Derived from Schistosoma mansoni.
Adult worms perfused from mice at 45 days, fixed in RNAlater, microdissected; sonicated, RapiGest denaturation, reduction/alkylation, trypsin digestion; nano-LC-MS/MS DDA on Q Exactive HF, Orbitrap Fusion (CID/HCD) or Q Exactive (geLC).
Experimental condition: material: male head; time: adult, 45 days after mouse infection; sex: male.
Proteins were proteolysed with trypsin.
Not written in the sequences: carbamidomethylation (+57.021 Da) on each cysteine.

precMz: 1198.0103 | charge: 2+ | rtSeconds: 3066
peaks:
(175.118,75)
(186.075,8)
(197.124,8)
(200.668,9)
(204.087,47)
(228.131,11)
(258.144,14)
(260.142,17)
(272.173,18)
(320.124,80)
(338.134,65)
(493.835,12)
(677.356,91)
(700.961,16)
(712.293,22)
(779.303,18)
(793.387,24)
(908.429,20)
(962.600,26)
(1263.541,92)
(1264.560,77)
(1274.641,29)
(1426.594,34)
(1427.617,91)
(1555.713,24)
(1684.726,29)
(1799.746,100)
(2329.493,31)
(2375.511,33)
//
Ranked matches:
- SSYMKDEQYGNANDDNSSTLR [fairly confident]
Chemical formula: C96H147N29O41S
Calculated monoisotopic mass: 2394.0030 Da
Mass error: +1.3 ppm
Protein: Venom allergen-like protein 6 (Sm-VAL 6, Q1XAN2)
Observed mass: 2394.006 Da
Peak annotations:
mz,ion
1263.54,y12
677.36,y6
320.12,b3-H2O
175.12,y1
338.13,b3
1426.59,y13
712.29,b6
260.14,internal MK